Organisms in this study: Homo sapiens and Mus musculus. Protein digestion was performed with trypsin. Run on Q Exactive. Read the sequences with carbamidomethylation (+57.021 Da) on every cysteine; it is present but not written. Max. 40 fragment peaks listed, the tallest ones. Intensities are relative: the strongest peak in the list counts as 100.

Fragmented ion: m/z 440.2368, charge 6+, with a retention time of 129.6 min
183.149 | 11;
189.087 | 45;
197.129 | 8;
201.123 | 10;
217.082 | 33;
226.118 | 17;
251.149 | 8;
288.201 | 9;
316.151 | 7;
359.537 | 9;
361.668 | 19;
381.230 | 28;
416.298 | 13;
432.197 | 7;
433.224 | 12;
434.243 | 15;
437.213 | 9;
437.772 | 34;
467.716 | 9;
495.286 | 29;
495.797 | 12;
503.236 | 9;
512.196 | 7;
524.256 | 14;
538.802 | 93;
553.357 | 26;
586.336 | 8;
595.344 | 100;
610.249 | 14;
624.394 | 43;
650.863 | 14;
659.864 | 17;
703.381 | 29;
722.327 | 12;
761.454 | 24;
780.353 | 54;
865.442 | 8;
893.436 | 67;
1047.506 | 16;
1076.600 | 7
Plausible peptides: {"AVEHLDDLPGALSELSDLHAHKLR": 0.99}
Mods: none
Monoisotopic mass: 2635.3718 Da
Precursor error: +2.0 ppm
Protein's organism: Bos taurus
Precursor neutral mass: 2635.377 Da
Ions assigned: y2 = 288.201, y3 = 416.298, y4 = 553.357, y5 = 624.394, y6 = 761.454, y6 2+ = 381.230, y7 2+ = 437.772, y8 2+ = 495.286, y9 = 1076.600, y9 2+ = 538.802, y9 3+ = 359.537, y10 2+ = 595.344, y11 2+ = 659.864, y12 2+ = 703.381, b4 = 437.213, b7 = 780.353, b8 = 893.436, b10 = 1047.506, b10 2+ = 524.256, y10-H2O 2+ = 586.336, y11-H2O 2+ = 650.863, a8 = 865.442, internal SE-CO = 189.087, internal LS = 201.123, internal SE = 217.082, internal PGA = 226.118, internal HL = 251.149, internal LSD = 316.151